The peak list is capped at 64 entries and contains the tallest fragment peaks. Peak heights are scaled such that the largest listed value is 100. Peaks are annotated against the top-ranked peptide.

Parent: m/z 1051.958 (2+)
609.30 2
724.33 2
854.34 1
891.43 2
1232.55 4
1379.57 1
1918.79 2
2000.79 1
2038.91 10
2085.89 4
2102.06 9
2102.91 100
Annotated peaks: 2102.91 [parent]; 1232.55 [y10]; 609.30 [b5]; 1918.79 [y15]; 724.33 [b6]; 891.43 [y7]; 1379.57 [y11]; 854.34 [b7-NH3]
Best candidate: IAFNYDM(+15.99)PEDSDTYLHR (good)
Modified residues: oxidation on M7
Calculated mass: 2101.9051 Da
Matched intensity: 83%
Cleavages seen: 5 of 16
Protein: Spliceosome RNA helicase Ddx39b (Ddx39b, Q9Z1N5)
Residues: 358-374
Precursor neutral mass: 2101.901 Da

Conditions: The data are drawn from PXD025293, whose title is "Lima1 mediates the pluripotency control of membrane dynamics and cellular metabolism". The sample under study is from Mus musculus. Peptides were generated by digestion with trypsin. For these measurements the instrument was timsTOF Pro. Fragment peaks have been charge-reduced to 1+ wherever their charge could be determined.